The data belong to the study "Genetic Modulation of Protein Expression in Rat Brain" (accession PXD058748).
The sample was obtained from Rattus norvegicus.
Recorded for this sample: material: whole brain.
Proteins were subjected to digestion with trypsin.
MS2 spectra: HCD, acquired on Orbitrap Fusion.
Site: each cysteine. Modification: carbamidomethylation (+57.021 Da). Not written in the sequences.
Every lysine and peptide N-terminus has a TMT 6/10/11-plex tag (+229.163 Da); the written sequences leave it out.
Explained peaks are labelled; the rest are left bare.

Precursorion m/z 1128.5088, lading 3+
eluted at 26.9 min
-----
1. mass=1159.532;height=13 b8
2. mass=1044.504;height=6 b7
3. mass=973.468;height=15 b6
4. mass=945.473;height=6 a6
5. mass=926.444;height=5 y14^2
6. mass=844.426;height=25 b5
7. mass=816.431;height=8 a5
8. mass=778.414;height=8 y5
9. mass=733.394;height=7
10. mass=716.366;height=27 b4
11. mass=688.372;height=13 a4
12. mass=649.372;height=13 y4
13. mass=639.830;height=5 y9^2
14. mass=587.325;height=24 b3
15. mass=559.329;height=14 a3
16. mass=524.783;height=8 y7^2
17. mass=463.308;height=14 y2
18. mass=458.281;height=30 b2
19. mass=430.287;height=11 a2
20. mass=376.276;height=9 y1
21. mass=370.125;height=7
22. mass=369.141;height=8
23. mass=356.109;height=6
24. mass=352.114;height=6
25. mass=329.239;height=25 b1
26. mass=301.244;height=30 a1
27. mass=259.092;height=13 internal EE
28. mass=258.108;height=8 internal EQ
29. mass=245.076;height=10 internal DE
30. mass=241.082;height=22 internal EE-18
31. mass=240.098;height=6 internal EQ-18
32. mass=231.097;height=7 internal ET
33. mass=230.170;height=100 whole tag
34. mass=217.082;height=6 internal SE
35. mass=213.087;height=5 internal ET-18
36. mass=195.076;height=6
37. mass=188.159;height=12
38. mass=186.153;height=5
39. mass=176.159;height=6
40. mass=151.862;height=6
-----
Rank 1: VEEEQEADEEDVSEEETENREGESK 0.99
Modifications: only the fixed ones